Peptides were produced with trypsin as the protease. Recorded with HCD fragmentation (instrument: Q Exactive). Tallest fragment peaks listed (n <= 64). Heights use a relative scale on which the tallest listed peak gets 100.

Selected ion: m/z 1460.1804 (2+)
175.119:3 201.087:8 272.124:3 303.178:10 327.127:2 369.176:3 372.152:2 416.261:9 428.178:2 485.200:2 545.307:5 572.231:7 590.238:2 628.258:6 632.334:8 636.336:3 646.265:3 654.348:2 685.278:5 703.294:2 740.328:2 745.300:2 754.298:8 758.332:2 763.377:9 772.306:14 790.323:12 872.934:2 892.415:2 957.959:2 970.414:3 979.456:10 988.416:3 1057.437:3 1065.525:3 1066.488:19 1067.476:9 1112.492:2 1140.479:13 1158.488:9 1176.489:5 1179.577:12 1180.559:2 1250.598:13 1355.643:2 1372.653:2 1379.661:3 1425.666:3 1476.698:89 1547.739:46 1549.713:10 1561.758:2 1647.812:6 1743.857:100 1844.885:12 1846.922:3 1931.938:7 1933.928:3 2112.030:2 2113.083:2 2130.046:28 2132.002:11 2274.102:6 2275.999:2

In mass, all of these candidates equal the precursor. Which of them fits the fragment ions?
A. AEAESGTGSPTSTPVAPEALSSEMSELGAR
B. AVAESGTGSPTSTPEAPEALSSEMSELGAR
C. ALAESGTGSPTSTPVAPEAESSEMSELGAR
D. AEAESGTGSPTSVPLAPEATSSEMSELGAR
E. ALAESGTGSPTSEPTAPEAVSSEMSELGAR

Which one? A, AEAESGTGSPTSTPVAPEALSSEMSELGAR. Looking at matched b and y ions, we get 27 for A, 14 for B, 9 for C, 20 for D and 9 for E.

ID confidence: 99%
What each peak is: 175.12 is y1, 201.09 is b2, 272.12 is b3, 303.18 is y3, 369.18 is int. APEA, 416.26 is y4, 545.31 is y5, 628.26 is b7-18, 632.33 is y6, 646.27 is b7, 685.28 is b8-18, 703.29 is b8, 763.38 is y7, 772.31 is b9-18, 790.32 is b9, 892.42 is y8, 957.96 is y19-17^2+, 970.41 is b11-18, 979.46 is y9, 988.42 is b11, 1057.44 is b12-18, 1065.53 is y21^2+, 1066.49 is y10, 1158.49 is b13-18, 1176.49 is b13, 1179.58 is y11, 1250.60 is y12, 1379.66 is y13, 1425.67 is b16-18, 1476.70 is y14, 1547.74 is y15, 1743.86 is y17, 1844.89 is y18, 1931.94 is y19, 2112.03 is y21-18, 2130.05 is y21, 2274.10 is y23